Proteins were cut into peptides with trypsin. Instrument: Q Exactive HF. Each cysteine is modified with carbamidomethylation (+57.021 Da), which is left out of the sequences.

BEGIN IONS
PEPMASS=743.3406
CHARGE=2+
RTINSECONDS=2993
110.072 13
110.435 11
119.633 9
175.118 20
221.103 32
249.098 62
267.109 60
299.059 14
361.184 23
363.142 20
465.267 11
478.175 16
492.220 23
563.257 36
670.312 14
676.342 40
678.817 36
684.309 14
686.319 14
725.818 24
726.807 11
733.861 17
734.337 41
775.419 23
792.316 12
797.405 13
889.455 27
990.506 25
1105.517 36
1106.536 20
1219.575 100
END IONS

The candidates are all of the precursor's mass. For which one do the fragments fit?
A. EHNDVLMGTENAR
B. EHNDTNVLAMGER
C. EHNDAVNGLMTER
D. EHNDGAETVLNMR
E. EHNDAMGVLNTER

Answer: B

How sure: 99%
Fragment ions: y_1 = 175.118 | y_3 = 361.184 | y_4 = 492.220 | y_5 = 563.257 | y_6 = 676.342 | y_7 = 775.419 | y_8 = 889.455 | y_9 = 990.506 | y_10 = 1105.517 | y_11 = 1219.575 | y_12^2 = 678.817 | b_2 = 267.109 | y_12-17^2 = 670.312 | b_2-18 = 249.098 | b_3-18 = 363.142 | b_4-18 = 478.175 | b_7-18 = 792.316 | prec-18^2 = 734.337 | imm. H = 110.072